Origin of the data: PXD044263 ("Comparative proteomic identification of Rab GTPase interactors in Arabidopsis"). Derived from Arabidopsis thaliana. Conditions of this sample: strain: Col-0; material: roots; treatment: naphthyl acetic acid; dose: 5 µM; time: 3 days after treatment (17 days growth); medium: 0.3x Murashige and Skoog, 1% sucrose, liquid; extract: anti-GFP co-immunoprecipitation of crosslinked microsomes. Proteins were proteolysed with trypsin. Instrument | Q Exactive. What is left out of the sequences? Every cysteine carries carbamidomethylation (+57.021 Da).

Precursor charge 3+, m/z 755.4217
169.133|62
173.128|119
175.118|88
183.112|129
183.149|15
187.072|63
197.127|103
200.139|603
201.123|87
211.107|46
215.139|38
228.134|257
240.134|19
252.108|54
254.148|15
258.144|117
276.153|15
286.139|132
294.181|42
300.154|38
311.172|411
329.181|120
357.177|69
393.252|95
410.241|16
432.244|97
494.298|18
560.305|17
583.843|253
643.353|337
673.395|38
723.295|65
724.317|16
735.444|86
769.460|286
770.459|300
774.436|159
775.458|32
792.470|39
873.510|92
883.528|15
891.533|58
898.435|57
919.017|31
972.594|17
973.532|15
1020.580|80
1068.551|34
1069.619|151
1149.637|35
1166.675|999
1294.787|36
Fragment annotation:
169.133 int. PV-CO
173.128 int. TV-CO
183.112 int. TV-H2O
187.072 int. GE
197.127 int. PV
200.139 a2
201.123 int. TV
211.107 b2-NH3
215.139 int. LT
228.134 b2
258.144 y2-H2O
276.153 y2
286.139 int. VGE
294.181 int. PPV
300.154 int. GEL
311.172 b3-H2O
329.181 b3
357.177 int. GELG
393.252 int. PPVV
410.241 b4-H2O
432.244 y4
494.298 int. PPVVT
560.305 y5
583.843 y11^2+
673.395 y6
774.436 y7
873.510 y8
919.017 y18^2+
1069.619 y10
1149.637 y11-NH3
1166.675 y11
1294.787 y12
Peptide: NLTVGELGDAKPPVVTLQGVEK (confidence 0.99)
PTMs: none | Molecular formula: C100H170N26O33 | Calculated mass: 2263.2424 Da | Mass error: +0.4 ppm | Share of listed intensity explained: 73% | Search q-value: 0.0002 | Order not shown by the fragments: N1-L2, G5-A10, P13-V14, G19-V20, E21-K22